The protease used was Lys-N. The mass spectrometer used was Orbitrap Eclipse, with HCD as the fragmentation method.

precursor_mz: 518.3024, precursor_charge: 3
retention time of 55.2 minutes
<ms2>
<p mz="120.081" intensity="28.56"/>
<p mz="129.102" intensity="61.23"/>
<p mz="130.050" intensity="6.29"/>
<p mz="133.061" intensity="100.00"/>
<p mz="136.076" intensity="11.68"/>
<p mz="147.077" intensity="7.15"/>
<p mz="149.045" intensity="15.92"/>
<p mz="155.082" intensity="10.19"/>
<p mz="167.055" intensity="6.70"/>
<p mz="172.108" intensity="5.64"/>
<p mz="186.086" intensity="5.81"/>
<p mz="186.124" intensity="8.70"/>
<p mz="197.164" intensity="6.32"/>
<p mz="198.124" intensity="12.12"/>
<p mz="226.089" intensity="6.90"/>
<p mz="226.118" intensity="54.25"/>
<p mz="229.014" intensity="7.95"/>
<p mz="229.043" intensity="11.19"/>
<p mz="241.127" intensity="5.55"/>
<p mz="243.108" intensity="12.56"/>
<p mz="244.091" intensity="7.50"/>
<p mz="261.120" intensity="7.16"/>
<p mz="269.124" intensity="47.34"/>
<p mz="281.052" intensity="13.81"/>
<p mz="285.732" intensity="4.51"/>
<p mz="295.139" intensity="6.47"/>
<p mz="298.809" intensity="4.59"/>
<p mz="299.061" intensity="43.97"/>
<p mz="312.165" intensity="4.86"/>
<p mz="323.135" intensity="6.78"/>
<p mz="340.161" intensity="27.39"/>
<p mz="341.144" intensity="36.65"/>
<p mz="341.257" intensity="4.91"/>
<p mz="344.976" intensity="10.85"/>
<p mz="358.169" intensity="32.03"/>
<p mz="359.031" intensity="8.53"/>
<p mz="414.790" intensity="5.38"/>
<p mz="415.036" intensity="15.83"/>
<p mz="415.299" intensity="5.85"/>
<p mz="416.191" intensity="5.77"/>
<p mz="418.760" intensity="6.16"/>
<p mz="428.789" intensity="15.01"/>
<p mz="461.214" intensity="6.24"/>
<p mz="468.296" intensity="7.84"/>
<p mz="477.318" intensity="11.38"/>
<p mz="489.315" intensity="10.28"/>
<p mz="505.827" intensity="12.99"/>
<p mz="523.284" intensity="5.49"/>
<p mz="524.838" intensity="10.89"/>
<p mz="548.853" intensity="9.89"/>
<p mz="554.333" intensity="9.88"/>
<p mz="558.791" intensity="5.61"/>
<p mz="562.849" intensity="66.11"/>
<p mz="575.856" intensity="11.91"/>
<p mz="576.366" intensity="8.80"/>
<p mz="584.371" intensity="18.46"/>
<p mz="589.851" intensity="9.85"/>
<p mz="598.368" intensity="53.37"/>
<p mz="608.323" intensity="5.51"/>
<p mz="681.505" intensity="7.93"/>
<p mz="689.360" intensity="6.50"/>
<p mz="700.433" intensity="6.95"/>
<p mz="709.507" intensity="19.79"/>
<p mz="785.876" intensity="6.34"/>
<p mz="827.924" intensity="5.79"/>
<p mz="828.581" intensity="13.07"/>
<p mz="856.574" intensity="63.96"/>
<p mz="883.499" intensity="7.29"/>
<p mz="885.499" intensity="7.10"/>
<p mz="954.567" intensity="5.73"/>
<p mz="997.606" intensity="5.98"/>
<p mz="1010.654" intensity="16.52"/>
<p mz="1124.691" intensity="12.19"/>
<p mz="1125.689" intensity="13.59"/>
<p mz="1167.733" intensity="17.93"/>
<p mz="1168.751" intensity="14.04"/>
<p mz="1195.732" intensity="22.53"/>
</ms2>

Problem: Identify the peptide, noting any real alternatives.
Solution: KIVRVLFPGNAPQN (very high)

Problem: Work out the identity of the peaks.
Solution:
mz,ion
120.081,imm(F)
133.061,y1
155.082,internal PG
186.086,internal NA
198.124,internal PQ-CO
226.118,internal PQ
243.108,y2-H2O
244.091,y2-NH3
261.120,y2
269.124,internal PGN
340.161,y3-H2O
341.144,y3-NH3
341.257,b3
358.169,y3
416.191,internal FPGN
428.789,b7^2
477.318,b8^2
505.827,b9^2
554.333,b10-NH3^2
562.849,b10^2
589.851,b11-NH3^2
598.368,b11^2
709.507,b6
828.581,a7
856.574,b7
1010.654,b9
1124.691,b10
1125.689,b10 iso1
1167.733,a11
1195.732,b11

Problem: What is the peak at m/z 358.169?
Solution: At m/z 358.169 the ion is y3, which denotes the last 3 residues (PQN), charge 1+.

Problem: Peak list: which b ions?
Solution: b3, b6, b7, b8, b9, b10 and b11.

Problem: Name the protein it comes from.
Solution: Microtubule-associated protein 1A (MAP1A, P78559), residues 261 to 274.